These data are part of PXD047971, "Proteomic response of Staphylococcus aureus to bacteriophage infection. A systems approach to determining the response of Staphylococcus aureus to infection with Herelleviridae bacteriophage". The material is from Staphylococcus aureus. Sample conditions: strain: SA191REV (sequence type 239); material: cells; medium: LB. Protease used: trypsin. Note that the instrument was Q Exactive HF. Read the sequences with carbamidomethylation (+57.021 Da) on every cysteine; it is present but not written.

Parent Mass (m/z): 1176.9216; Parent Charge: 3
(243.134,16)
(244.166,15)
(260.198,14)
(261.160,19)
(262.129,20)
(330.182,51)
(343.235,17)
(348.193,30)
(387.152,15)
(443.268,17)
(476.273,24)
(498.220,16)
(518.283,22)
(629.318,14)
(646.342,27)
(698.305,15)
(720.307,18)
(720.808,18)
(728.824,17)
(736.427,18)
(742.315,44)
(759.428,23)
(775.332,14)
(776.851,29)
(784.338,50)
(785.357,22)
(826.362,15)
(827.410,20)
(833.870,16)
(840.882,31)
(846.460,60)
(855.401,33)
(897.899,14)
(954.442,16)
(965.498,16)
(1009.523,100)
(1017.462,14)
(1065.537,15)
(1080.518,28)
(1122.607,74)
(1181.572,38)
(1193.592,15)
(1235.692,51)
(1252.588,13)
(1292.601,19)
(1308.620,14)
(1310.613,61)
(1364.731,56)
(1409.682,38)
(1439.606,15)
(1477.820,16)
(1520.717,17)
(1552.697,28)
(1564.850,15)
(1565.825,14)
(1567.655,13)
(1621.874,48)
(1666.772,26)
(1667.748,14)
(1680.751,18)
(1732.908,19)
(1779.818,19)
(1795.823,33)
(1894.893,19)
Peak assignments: 260.198 (y2), 518.283 (y4), 646.342 (y5), 759.428 (y6), 846.460 (y7), 1009.523 (y8), 1122.607 (y9), 1235.692 (y10), 1364.731 (y11), 1477.820 (y12), 1564.850 (y13), 1621.874 (y14), 855.401 (b8), 1065.537 (b10), 1193.592 (b11), 1308.620 (b12), 1552.697 (b14), 776.851 (b14^2), 1680.751 (b15), 840.882 (b15^2), 1779.818 (b16), 954.442 (b17^2), 629.318 (y5-NH3), 1732.908 (y15-NH3), 1017.462 (b19-H2O^2), 827.410 (a8), 243.134 (int(LE)), 387.152 (int(QEE)), 698.305 (int(PLQDED))
Peptide call: IPGFSESHPLQDEDQVQGSLEIIYSLQEELK (prob. 99%)
Chemical formula: C156H242N38O55
Error: +3.5 ppm
Backbone bonds with an ion: 19 of 30
Protein: Probable glycine dehydrogenase (decarboxylating) subunit 2 (gcvPB, P64219)
Species: Staphylococcus aureus
Observed mass: 3527.743 Da
Stretches of unproven order: I1-H8, P9-L10, E13-D14, L30-K31